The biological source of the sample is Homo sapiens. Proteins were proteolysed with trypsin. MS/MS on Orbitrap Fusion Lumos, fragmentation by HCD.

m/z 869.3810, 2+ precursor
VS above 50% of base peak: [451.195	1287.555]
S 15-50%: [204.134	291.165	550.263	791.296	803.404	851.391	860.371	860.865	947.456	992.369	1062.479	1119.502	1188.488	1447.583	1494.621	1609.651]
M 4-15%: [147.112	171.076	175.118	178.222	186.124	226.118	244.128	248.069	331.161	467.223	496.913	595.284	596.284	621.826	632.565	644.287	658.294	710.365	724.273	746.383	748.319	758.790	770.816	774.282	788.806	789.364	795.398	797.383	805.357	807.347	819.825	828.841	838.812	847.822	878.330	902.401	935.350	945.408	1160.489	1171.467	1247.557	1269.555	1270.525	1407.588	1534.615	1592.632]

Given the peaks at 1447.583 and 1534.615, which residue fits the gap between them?
The residue mass of serine (S) is 87.032, which matches the gap of 87.032.

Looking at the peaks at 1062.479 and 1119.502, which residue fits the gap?
A gap of 57.023 fits glycine (G), residue mass 57.021.

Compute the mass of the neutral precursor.
1736.747 Da, which is the difference m/z − 1.00728 multiplied by 2.

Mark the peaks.
147.112 y1+
204.134 y2+
291.165 y3+
451.195 y4+
550.263 y5+
746.383 y7+
803.404 y8+
947.456 y10+
1062.479 y11+
1119.502 y12+
1247.557 y13+
1407.588 y14+
1494.621 y15+
1609.651 y16+
244.128 b2+
331.161 b3+
791.296 b7+
878.330 b8+
935.350 b9+
992.369 b10+
1188.488 b12+
1287.555 b13+
644.287 b13++
1447.583 b14+
1534.615 b15+
186.124 y2-H2O+
1592.632 y16-NH3+
226.118 b2-H2O+
1171.467 b12-NH3+
1269.555 b13-H2O+
1270.525 b13-NH3+
1160.489 a12+
860.371 p-H2O++
860.865 p-NH3++
248.069 internal SC(+57.02)

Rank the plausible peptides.
KDSC(+57.02)QGDSGGPVVC(+57.02)SGK
Probability: 0.99

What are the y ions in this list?
y1, y2, y3, y4, y5, y7, y8, y10, y11, y12, y13, y14, y15 and y16.